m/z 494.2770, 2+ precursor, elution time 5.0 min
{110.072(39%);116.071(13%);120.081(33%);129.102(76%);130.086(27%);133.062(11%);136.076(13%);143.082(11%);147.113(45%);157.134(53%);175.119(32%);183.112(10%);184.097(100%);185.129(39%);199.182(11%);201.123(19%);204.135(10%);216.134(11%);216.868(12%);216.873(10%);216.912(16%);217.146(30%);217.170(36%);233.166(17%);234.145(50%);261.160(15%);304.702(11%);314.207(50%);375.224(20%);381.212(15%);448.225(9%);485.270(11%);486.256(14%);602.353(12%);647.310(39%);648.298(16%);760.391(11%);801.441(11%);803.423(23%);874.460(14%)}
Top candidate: IASNVQK[Succinyl]K (firm, 99%)
Molecular formula: C42H74N12O15
Calculated monoisotopic mass: 986.5397 Da
Bond coverage: 6 of 7
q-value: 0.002
Protein: Myc box-dependent-interacting protein 1 (Bin1, O08539)
Residues the ladder does not order: S3-N4
Fragment assignments:
y1-H2O: 129.10
a2: 157.13
y1: 147.11
b2: 185.13
y1-NH3: 130.09
y6: 803.42
y2: 375.22
y7: 874.46
y3-NH3: 486.26
y4: 602.35
b5: 485.27

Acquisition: The sample is from Mus musculus. Proteins were subjected to digestion with trypsin. The instrument in this experiment was Q Exactive HF; ions were fragmented by HCD.